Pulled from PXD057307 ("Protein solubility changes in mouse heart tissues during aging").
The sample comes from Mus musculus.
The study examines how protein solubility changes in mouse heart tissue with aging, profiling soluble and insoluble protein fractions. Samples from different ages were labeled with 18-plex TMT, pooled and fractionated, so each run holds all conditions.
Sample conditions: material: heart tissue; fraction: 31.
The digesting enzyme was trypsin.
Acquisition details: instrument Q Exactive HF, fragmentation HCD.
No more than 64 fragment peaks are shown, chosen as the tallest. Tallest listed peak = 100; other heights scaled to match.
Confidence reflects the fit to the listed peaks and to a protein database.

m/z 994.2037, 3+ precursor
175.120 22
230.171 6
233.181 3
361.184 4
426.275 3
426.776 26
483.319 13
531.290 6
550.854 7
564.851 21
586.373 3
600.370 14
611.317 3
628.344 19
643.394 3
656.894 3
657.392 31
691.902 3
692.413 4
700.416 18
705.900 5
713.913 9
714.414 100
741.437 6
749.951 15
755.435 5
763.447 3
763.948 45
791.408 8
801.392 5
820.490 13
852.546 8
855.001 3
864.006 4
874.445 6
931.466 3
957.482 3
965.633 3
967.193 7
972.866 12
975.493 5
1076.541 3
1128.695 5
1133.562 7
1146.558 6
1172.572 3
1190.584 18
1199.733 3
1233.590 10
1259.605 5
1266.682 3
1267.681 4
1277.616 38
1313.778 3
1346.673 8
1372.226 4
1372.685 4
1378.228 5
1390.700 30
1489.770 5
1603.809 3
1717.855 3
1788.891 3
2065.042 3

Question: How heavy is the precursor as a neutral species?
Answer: 2979.589 Da, found by subtracting 1.00728 from the m/z and multiplying the difference by 3.

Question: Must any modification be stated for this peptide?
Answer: Yep: a TMTpro tag on the N-terminus, a TMTpro tag on K1 and oxidation on M15.

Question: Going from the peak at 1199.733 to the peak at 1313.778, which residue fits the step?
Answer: A residue mass of 114.043, that of asparagine (N), matches the observed gap of 114.045.

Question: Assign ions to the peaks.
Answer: y1 175.12, y3 361.18, y5 531.29, y6 628.34, y7 791.41, b2 852.55, b2 2+ 426.78, b3 965.63, b3 2+ 483.32, b4 1128.70, b4 2+ 564.85, b5 1199.73, b5 2+ 600.37, b6 1313.78, b6 2+ 657.39, b7 2+ 714.41, b8 2+ 763.95, b9 2+ 820.49, b10 2+ 864.01, y6-NH3 611.32, y8-CH4SO 874.45, y9-CH4SO 975.49, y10-CH4SO 1076.54, y11-CH4SO 1133.56, y12-CH4SO 1190.58, y13-CH4SO 1277.62, y14-CH4SO 1390.70, y15-CH4SO 1489.77, y16-CH4SO 1603.81, y17-CH4SO 1717.86, y18-CH4SO 1788.89, y20-CH4SO 2065.04, b7-NH3 2+ 705.90, b8-NH3 2+ 755.44, b10-H2O 2+ 855.00, precursor-CH4SO 3+ 972.87

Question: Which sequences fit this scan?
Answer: (tmtpro)-K(tmtpro)DLYANNVLSGGTTM(ox)YPGIADR (99%)

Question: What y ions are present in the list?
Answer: y1, y3, y5, y6 and y7.

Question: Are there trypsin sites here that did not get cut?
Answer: 1 left uncut: after K1.